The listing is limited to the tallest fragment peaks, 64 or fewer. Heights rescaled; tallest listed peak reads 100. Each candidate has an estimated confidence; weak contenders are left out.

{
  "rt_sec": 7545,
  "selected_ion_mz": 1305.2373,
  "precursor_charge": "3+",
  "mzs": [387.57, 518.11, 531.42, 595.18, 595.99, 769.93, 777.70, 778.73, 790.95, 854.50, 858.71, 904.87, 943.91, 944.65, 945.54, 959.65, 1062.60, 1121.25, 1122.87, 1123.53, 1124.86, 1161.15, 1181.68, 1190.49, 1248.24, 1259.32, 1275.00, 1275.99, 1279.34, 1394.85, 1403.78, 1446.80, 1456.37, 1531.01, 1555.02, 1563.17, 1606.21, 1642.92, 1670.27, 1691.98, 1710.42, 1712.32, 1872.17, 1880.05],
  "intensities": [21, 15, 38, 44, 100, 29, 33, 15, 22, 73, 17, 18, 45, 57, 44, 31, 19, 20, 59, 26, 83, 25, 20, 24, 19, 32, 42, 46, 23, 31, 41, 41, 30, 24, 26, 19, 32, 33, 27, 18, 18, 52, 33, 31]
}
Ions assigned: 904.87 [y6] | 943.91 [y14^2] | 1446.80 [y23^2] | 1531.01 [y25^2 +AP] | 531.42 [b3 +(+229.16)-TSL] | 854.50 [b5 +C(+57.02)Y] | 1394.85 [b10] | 1563.17 [b25^2] | 1691.98 [b27^2 +C(+57.02)P] | 1122.87 [y18^2 or b18^2] | 1555.02 [y11 or b11]
Top candidate: (+229.16)-TSLC(+57.02)YAPSWVC(+57.02)DGAN(+0.98)DC(+57.02)GDYSDERDC(+57.02)PGVK(+229.16)
Match confidence: long shot
Other candidates: (+229.16)-TSLC(+57.02)YAPSWVC(+57.02)DGANDC(+57.02)GDYSDERDC(+57.02)PGVK(+229.16) at M+1 [long shot]
Measured neutral mass: 3912.690 Da

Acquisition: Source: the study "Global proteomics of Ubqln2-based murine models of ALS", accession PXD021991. The study's record names Homo sapiens and Mus musculus. Proteolysis: trypsin. MS/MS fragmentation: CID. Fragment masses are of low resolution, good to about 0.5 m/z.